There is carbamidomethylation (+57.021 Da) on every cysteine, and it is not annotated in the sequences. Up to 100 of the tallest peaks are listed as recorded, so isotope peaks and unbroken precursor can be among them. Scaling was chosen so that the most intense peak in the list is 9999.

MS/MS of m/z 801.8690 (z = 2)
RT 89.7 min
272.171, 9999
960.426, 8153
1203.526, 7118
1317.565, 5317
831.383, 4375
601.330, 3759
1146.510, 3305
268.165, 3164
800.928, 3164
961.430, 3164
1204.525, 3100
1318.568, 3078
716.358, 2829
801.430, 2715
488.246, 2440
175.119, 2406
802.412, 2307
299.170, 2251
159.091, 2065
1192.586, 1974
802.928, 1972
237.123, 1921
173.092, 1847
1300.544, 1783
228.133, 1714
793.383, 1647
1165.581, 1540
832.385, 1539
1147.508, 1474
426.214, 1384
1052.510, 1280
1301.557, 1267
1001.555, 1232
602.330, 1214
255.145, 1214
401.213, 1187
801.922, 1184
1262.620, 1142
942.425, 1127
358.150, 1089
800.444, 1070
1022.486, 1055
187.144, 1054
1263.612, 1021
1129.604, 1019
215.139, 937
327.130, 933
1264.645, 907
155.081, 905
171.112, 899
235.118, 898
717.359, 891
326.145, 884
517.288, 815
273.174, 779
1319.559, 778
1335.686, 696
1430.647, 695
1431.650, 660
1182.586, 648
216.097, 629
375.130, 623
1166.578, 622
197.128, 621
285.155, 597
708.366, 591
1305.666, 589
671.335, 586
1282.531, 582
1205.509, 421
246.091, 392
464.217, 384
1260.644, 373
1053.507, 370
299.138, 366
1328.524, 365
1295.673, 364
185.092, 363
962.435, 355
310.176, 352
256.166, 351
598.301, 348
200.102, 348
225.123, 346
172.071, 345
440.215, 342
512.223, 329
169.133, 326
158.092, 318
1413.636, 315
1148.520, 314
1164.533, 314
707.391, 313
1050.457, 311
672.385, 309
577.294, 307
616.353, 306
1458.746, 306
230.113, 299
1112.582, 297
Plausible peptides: {"ATINGWEDDLSEPR": "99%"}
Modified residues: none; Molecular formula: C68H103N19O26; Calculated mass: 1601.7322 Da; Cleavages seen: 12 of 13; Precursor neutral mass: 1601.723 Da
Fragment matches:
| m/z | ion |
|---|---|
| 155.08 | b_2-18 |
| 158.09 | y_1-17 |
| 159.09 | W immonium |
| 172.07 | NG internal |
| 173.09 | b_2 |
| 175.12 | y_1 |
| 187.14 | TI-28 internal |
| 197.13 | TI-18 internal |
| 215.14 | TI internal |
| 228.13 | IN internal |
| 255.15 | y_2-17 |
| 268.17 | b_3-18 |
| 272.17 | y_2 |
| 273.17 | y_2+i |
| 285.16 | ING internal |
| 358.15 | NGW internal |
| 401.21 | y_3 |
| 440.22 | b_5-17 |
| 488.25 | y_4 |
| 601.33 | y_5 |
| 602.33 | y_5+i |
| 716.36 | y_6 |
| 717.36 | y_6+i |
| 831.38 | y_7 |
| 832.39 | y_7+i |
| 960.43 | y_8 |
| 961.43 | y_8+i |
| 962.44 | y_8+2i |
| 1146.51 | y_9 |
| 1147.51 | y_9+i |
| 1148.52 | y_9+2i |
| 1203.53 | y_10 |
| 1204.53 | y_10+i |
| 1300.54 | y_11-17 |
| 1301.56 | y_11-17+i |
| 1317.57 | y_11 |
| 1318.57 | y_11+i |
| 1413.64 | y_12-17 |
| 1430.65 | y_12 |
| 1431.65 | y_12+i |
Likely interfering peptide: MNEIDPGLHLGVDEGTGHAVLGCQGPQHLR [z=4] - b_2 246.09, b_3 375.13, y_6 707.39, y_9 1052.51, y_10 1165.58, y_12 1335.69

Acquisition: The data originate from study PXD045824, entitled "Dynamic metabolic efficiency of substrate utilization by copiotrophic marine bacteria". Species in the dataset: Alteromonas macleodii and Ruegeria pomeroyi DSS-3. Sample conditions: strain: DSS-3; material: cells; medium: acetate. Digestion: trypsin. Acquisition instrument: Orbitrap Fusion.